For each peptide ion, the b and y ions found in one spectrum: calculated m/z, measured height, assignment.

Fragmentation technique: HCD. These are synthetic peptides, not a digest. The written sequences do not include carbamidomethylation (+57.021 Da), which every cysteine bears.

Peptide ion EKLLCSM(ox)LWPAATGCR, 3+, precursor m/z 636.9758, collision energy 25
175.119 3 y(1)
258.145 2 b(2)
366.677 42 y(7)(2+)
392.171 3 y(3)
439.709 1 b(7)(2+)
459.716 4 y(8)(2+)
484.313 1 b(4)
493.219 4 y(4)
496.251 3 b(8)(2+)
564.256 10 y(5)
589.291 15 b(9)(2+)
635.293 9 y(6)
644.344 1 b(5)
732.346 100 y(7)
878.411 4 b(7)
918.425 3 y(8)
991.495 21 b(8)
1031.509 2 y(9)
1177.574 11 b(9)

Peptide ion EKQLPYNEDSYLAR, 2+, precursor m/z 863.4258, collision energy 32
175.119 3 y(1)
246.156 2 y(2)
258.145 10 b(2)
359.240 1 y(3)
386.203 22 b(3)
499.287 11 b(4)
522.303 1 y(4)
609.336 13 y(5)
614.286 7 y(10)(2+)
670.828 3 y(11)(2+)
724.362 4 y(6)
798.904 2 y(13)(2+)
853.405 4 y(7)
967.448 6 y(8)
1130.511 6 y(9)
1227.564 100 y(10)
1340.648 16 y(11)
1468.707 5 y(12)

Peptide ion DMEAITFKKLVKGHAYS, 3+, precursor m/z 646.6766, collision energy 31
106.050 7 y(1)
247.075 95 b(2)
269.113 25 y(2)
340.150 2 y(3)
376.117 58 b(3)
381.201 1 y(7)(2+)
437.743 1 y(8)(2+)
447.154 39 b(4)
477.209 6 y(4)
501.790 5 y(9)(2+)
534.231 17 y(5)
560.238 4 b(5)
565.838 10 y(10)(2+)
639.372 15 y(11)(2+)
661.286 2 b(6)
662.326 25 y(6)
689.896 51 y(12)(2+)
702.900 2 b(12)(2+)
746.438 37 y(13)(2+)
761.394 16 y(7)
781.956 73 y(14)(2+)
799.940 5 b(14)(2+)
835.458 11 b(15)(2+)
846.478 100 y(15)(2+)
874.478 17 y(8)
916.990 5 b(16)(2+)
1002.573 15 y(9)
1064.544 3 b(9)
1130.668 6 y(10)
1277.736 3 y(11)
1378.784 3 y(12)

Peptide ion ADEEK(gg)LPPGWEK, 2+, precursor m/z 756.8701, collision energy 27
147.113 3 y(1)
187.071 3 b(2)
276.155 3 y(2)
316.114 3 b(3)
445.157 2 b(4)
519.256 2 y(4)
534.795 2 y(8)(2+)
599.317 1 y(9)(2+)
616.309 9 y(5)
663.838 2 y(10)(2+)
687.294 9 b(5)
713.362 100 y(6)
800.378 33 b(6)
826.446 20 y(7)
897.431 3 b(7)
1051.505 1 b(9)
1068.584 5 y(8)
1237.585 2 b(10)
1366.627 2 b(11)

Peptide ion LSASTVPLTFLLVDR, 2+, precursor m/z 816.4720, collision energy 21
201.123 2 b(2)
290.146 2 y(2)
359.193 4 b(4)
389.214 2 y(3)
460.240 3 b(5)
502.298 2 y(4)
537.321 3 y(9)(2+)
559.309 22 b(6)
586.856 1 y(10)(2+)
615.382 1 y(5)
716.414 2 y(13)(2+)
762.451 2 y(6)
863.499 2 y(7)
1073.635 100 y(9)
1172.704 8 y(10)
1273.751 4 y(11)
1360.783 3 y(12)

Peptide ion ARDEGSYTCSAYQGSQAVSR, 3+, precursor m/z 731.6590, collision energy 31
175.119 11 y(1)
262.151 28 y(2)
361.219 9 y(3)
390.170 4 b(7)(2+)
416.717 4 y(8)(2+)
432.257 15 y(4)
440.693 15 b(8)(2+)
472.215 6 b(4)
498.249 2 y(9)(2+)
560.315 9 y(5)
616.269 13 b(6)
647.347 13 y(6)
704.369 100 y(7)
779.332 21 b(7)
832.427 49 y(8)
880.380 13 b(8)
995.490 47 y(9)
1040.410 9 b(9)
1066.528 11 y(10)
1127.442 6 b(10)
1153.560 11 y(11)
1198.479 34 b(11)
1313.590 2 y(12)
1361.543 9 b(12)

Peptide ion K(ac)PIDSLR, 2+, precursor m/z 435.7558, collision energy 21
175.119 6 y(1)
268.166 17 b(2)
350.703 40 y(6)(2+)
375.235 13 y(3)
381.250 18 b(3)
490.262 26 y(4)
496.277 4 b(4)
603.346 45 y(5)
700.399 100 y(6)

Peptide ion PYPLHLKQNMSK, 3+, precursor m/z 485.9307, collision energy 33
147.113 20 y(1)
234.145 15 y(2)
261.123 47 b(2)
304.663 6 b(5)(2+)
358.176 3 b(3)
365.185 5 y(3)
368.195 1 y(6)(2+)
424.737 4 y(7)(2+)
425.253 2 b(7)(2+)
471.260 4 b(4)
479.228 8 y(4)
493.266 68 y(8)(2+)
546.303 2 b(9)(2+)
549.808 18 y(9)(2+)
598.334 100 y(10)(2+)
607.287 13 y(5)
608.319 9 b(5)
655.340 2 b(11)(2+)
679.866 25 y(11)(2+)
721.403 5 b(6)
735.382 24 y(6)
848.466 22 y(7)
985.525 14 y(8)
1098.609 3 y(9)

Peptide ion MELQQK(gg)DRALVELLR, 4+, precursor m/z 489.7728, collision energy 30
175.119 27 y(1)
201.147 4 y(3)(2+)
261.090 47 b(2)
288.203 34 y(2)
315.203 5 y(5)(2+)
374.174 12 b(3)
401.287 63 y(3)
443.231 4 b(10)(3+)
485.314 11 y(8)(2+)
485.619 2 y(11)(3+)
502.233 8 b(4)
519.268 4 b(12)(3+)
528.306 7 y(12)(3+)
530.330 100 y(4)
542.827 41 y(9)(2+)
566.000 19 y(13)(3+)
572.282 3 b(8)(2+)
607.801 8 b(9)(2+)
609.015 4 y(14)(3+)
629.398 27 y(5)
630.292 4 b(5)
663.896 35 y(10)(2+)
713.877 5 b(11)(2+)
727.926 59 y(11)(2+)
742.482 4 y(6)
778.398 3 b(12)(2+)
791.955 33 y(12)(2+)

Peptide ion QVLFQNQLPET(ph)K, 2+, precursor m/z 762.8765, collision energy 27
147.113 4 y(1)
228.134 31 b(2)
328.127 4 y(2)
341.218 20 b(3)
488.287 5 b(4)
519.237 3 y(8)(2+)
554.222 100 y(4)
592.771 6 y(9)(2+)
649.313 6 y(10)(2+)
667.306 15 y(5)
730.388 7 b(6)
858.447 5 b(7)
909.408 21 y(7)
971.531 12 b(8)
1037.466 7 y(8)
1184.535 34 y(9)
1297.619 39 y(10)